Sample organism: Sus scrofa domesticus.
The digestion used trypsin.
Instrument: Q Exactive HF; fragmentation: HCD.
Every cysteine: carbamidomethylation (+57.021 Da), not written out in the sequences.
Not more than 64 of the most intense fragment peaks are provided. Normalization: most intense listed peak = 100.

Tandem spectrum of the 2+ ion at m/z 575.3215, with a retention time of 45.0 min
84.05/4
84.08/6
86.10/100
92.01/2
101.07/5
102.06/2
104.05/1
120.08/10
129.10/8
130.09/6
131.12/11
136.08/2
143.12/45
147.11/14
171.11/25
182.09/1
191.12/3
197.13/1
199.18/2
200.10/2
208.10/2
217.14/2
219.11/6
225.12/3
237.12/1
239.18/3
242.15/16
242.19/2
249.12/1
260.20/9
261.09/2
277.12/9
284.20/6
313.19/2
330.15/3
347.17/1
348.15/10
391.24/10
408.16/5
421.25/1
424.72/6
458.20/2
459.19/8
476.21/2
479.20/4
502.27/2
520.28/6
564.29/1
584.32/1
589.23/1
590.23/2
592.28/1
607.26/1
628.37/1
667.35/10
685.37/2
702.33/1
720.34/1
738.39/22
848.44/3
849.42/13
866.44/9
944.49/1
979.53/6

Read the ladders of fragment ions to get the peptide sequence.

Since the precursor at m/z 575.3215 has charge 2+, its neutral mass is 1148.628 Da.

Take water plus a proton (19.018) as the start and read the y series from the C-terminus:
y1 147.11: +128.09 = K
y2 260.20: +113.09 = L/I
y3 391.24: +131.04 = M
y4 520.28: +129.04 = E
y5 667.35: +147.07 = F
y6 738.39: +71.04 = A
y7 866.44: +128.05 = Q
y8 979.53: +113.09 = L/I
Delta (MH+ - last y): 170.11 = tentatively A + V, or G + L/I, order unknown

b series read N-terminus first; origin at a proton (1.007):
b2 171.11: +170.10 = tentatively A + V, or G + L/I, order unknown
b3 284.20: +113.09 = L/I

These singly charged ions give only part of the sequence: <gap 170.10>LQAFEMLK. I and L are not distinguished.

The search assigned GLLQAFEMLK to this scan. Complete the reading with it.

170.10 = GL (calculated 170.106)
The peptide's calculated mass is 1148.626 Da.

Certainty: 99%
Fragment matches:
84.05,Imm-E-H2O
84.08,Imm-K-NH3
86.10,Imm-L/I
101.07,Imm-Q
102.06,Imm-E
104.05,Imm-M
120.08,Imm-F
129.10,y_1-H2O
130.09,y_1-NH3
143.12,a_2
147.11,y_1
171.11,b_2
191.12,internal-AF-CO
200.10,internal-QA
219.11,internal-AF
242.15,internal-LQ
242.19,y_2-H2O
249.12,internal-FE-CO
260.20,y_2
261.09,internal-EM
277.12,internal-FE
284.20,b_3
313.19,internal-LQA
330.15,internal-AFE-H2O
347.17,internal-QAF
348.15,internal-AFE
391.24,y_3
408.16,internal-FEM
424.72,y_7-H2O(2+)
476.21,internal-QAFE
479.20,internal-AFEM
502.27,y_4-H2O
520.28,y_4
667.35,y_5
738.39,y_6
848.44,y_7-H2O
849.42,y_7-NH3
866.44,y_7
979.53,y_8